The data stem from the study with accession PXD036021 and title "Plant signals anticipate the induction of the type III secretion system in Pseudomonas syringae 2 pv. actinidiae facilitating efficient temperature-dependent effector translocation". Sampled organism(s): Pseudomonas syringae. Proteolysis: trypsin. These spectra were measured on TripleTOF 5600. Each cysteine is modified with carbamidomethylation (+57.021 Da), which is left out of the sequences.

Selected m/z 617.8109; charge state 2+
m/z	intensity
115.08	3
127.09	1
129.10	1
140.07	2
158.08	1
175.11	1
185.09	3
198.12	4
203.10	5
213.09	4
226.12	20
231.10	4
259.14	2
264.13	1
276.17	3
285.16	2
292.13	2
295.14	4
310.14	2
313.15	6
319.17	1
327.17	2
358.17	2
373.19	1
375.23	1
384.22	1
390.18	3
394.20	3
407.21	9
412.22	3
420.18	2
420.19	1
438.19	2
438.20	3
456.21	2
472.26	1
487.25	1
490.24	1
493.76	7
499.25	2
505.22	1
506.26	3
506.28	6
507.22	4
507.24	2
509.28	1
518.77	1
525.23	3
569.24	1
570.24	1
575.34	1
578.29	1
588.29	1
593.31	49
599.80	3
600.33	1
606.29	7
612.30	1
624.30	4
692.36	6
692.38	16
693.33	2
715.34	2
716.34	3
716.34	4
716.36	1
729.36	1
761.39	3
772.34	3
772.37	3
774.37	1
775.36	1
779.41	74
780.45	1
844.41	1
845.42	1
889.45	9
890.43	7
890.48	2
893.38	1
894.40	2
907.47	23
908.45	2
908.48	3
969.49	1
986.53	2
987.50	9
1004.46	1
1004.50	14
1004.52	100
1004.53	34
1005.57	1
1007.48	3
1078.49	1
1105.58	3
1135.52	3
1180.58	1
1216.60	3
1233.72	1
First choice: ETPQSVSVMTR (high)
Modified residues: none; Elemental formula: C50H87N15O19S; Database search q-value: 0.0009; Neutral mass: 1233.607 Da
Marked peaks: y2 at 276.17; y3 at 407.21; y4 at 506.28; y5 at 593.31; y6 at 692.38; y7 at 779.41; y8 at 907.47; y9 at 1004.52; y10 at 1105.58; b2 at 231.10; b4 at 456.21; y2-NH3 at 259.14; y3-NH3 at 390.18; y7-H2O at 761.39; y8-H2O at 889.45; y8-NH3 at 890.43; y9-H2O at 986.53; y9-NH3 at 987.50; y9-H2O 2+ at 493.76; b2-H2O at 213.09; b3-H2O at 310.14; b4-H2O at 438.20; b5-H2O at 525.23; b6-H2O at 624.30; a2 at 203.10; int(PQ-CO) at 198.12; int(PQ) at 226.12; int(PQS-H2O) at 295.14; int(PQS) at 313.15; int(PQSV) at 412.22; int(PQSVS) at 499.25